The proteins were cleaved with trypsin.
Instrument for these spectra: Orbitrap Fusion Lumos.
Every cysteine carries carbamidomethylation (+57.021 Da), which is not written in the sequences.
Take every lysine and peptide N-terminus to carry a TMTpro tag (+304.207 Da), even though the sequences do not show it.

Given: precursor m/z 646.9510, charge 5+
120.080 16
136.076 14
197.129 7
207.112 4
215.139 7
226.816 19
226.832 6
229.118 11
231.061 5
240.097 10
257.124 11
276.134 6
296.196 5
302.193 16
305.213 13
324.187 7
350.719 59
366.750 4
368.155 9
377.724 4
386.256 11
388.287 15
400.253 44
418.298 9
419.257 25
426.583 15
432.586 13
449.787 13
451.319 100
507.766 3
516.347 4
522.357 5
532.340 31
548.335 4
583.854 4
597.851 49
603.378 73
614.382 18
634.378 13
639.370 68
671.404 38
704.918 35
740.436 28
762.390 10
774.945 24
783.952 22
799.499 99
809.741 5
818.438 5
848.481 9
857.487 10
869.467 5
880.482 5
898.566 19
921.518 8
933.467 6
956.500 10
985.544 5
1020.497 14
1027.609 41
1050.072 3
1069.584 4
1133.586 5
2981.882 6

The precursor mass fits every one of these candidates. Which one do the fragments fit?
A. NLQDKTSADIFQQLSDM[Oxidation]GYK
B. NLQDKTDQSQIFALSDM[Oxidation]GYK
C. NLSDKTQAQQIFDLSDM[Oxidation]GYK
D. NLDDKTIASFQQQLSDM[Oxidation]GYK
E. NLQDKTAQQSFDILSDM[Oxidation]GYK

D, namely NLDDKTIASFQQQLSDM[Oxidation]GYK. Match counts for b and y ions: 11 for A, 9 for B, 11 for C, 17 for D and 9 for E.

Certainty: 0.99
Matched peaks: 451.319 (y1); 639.370 (b6-H2O^2); 597.851 (b5^2); 671.404 (y3); 704.918 (b7^2); 532.340 (b2); 740.436 (b8^2); 419.257 (b1); 774.945 (b9-H2O^2); 783.952 (b9^2); 614.382 (y2); 120.080 (Imm-F); 1020.497 (y6); 136.076 (Imm-Y); 305.213 (cleaved tag); 257.124 (internal QQ); 229.118 (internal LD); 956.500 (y6-CH4SO); 762.390 (b4); 857.487 (b10^2); 848.481 (b10-H2O^2); 921.518 (b11^2); 197.129 (internal TI-H2O); 215.139 (internal TI); 933.467 (y5); 276.134 (internal FQ); 1133.586 (y7); 869.467 (y5-CH4SO); 985.544 (b12^2); 818.438 (y4); 231.061 (internal DD); 1069.584 (y7-CH4SO); 548.335 (internal DK)